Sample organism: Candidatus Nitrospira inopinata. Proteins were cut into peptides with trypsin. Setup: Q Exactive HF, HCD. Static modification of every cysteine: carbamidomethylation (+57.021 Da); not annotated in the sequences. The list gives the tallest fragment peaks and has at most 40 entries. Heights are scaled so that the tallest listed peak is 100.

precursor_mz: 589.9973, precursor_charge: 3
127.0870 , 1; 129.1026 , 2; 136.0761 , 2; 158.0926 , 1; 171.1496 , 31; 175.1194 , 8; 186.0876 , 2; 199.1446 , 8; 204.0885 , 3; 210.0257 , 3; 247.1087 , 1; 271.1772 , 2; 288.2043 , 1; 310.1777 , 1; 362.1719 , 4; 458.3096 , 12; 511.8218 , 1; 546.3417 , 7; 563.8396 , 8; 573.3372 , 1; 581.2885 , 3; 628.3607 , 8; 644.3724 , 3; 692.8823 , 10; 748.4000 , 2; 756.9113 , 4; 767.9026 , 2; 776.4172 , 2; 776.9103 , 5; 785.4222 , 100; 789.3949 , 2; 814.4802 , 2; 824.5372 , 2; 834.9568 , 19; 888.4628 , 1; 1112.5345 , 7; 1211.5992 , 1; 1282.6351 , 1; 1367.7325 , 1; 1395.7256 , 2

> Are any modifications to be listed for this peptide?
No reportable modification.

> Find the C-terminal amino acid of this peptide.
That is arginine (R).

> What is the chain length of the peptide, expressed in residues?
17 residues in total.

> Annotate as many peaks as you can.
mz,ion
158.0926,y1-NH3
171.1496,a2
175.1194,y1
186.0876,GQ internal
199.1446,b2
271.1772,y2-NH3
288.2043,y2
458.3096,y4
563.8396,y11++
573.3372,y5
628.3607,y12++
644.3724,y6
692.8823,y13++
748.4000,y14-NH3++
756.9113,y14++
776.4172,y15-H2O++
776.9103,y15-NH3++
785.4222,y15++
814.4802,y8
834.9568,y16++
1367.7325,y13-NH3

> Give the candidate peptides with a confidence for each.
VVGQEEGVRAVADAVLR
Reliability: high, 99%

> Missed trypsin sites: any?
After R9; 1 in total.